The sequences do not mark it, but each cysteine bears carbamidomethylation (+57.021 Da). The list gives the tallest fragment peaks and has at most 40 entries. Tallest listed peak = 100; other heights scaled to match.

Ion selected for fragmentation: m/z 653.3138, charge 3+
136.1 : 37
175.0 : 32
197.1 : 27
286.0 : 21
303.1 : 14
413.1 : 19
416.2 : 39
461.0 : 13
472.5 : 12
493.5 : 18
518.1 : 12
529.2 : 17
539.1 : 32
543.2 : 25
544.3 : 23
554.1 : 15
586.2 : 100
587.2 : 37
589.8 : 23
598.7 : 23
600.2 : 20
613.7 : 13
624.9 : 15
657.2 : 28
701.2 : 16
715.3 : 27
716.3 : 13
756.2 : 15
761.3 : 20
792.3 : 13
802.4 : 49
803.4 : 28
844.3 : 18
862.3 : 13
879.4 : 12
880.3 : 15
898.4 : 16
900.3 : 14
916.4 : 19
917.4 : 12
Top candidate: KDNFGTESYNSEGLIQR, 0.99
PTMs: none
Formula: C83H128N24O31
Monoisotopic mass: 1956.9177 Da
Explained intensity: 53%
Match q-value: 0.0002
Organism: Trichodesmium erythraeum
Observed mass: 1956.920 Da
Assignments:
mz,ion
136.1,Imm-Y
175.0,y1
286.0,y2-NH3
303.1,y2
416.2,y3
529.2,y4
586.2,y5
587.2,y5 isotope
715.3,y6
716.3,y6 isotope
802.4,y7
803.4,y7 isotope
862.3,b8-NH3
879.4,b8
898.4,y8-H2O
916.4,y8
917.4,y8 isotope

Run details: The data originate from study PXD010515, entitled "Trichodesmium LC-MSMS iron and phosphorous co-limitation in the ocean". Source organism: Trichodesmium erythraeum IMS101. The sample: strain: IMS101. The proteins were cleaved with trypsin. Tandem mass spectra were obtained on Orbitrap Fusion. Fragments were measured at unit resolution, so match them within 0.5 m/z.